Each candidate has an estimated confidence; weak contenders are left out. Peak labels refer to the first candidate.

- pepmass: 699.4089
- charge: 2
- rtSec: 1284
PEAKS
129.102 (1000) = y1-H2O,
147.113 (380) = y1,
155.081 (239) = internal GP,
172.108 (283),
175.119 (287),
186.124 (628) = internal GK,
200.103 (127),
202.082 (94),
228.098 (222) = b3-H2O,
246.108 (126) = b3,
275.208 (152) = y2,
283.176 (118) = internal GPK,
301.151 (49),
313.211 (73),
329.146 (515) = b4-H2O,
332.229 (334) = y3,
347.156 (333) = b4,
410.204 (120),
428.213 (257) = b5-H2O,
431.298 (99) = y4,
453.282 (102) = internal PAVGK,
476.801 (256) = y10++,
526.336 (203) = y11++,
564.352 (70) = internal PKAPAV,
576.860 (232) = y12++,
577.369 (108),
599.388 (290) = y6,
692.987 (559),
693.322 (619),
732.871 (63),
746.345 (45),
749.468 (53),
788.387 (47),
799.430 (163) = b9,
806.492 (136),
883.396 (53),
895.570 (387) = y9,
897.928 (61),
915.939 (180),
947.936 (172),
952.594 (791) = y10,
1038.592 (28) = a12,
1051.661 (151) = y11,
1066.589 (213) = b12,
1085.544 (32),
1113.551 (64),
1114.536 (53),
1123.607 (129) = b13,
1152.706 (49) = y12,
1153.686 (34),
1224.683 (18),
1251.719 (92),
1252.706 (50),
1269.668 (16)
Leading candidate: SSATVGPKAPAVGKK (prob. 0.99)
Modifications: none; Calculated mass: 1396.8038 Da; Matched intensity: 68%; Backbone bonds with an ion: 9 of 14; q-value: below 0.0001; Source protein: Histone H2AX (H2ax, P27661); Protein positions: 121-135; Taxon: Mus musculus; Observed mass: 1396.803 Da; Order taken from the database: S1-A3, P7-A9, P10-A11

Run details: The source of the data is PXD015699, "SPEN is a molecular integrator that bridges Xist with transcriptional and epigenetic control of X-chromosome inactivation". Sample: Mus musculus. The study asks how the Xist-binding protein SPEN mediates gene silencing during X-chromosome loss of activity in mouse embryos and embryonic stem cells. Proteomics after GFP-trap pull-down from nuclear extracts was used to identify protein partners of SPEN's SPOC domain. Experimental condition: material: nuclear extract; extract: GFP-trap immunoprecipitate. The protease used was trypsin. Spectra were acquired by HCD fragmentation; the instrument was Q Exactive HF-X.